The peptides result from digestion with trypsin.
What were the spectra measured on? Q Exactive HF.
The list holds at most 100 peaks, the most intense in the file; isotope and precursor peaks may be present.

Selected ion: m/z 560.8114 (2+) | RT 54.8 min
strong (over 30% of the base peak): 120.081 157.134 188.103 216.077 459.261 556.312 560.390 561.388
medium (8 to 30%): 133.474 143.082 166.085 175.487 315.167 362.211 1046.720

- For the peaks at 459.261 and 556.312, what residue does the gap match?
  The interval measures 97.051 and matches proline (P), residue mass 97.053.

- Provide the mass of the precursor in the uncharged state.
  1119.608 Da, found by subtracting 1.00728 from the m/z and multiplying the difference by 2.

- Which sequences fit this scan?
  * NTVIHPPPVF	confident

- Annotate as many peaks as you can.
  m/z 166.09: y1
m/z 362.21: y3
m/z 459.26: y4
m/z 556.31: y5
m/z 315.17: b3
m/z 188.10: a2
m/z 120.08: imm F

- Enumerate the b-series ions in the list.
  b3.

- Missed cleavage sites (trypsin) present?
  No site was missed.

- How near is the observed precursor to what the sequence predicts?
  The m/z should be 560.8111 in theory, so the error is +0.5 ppm.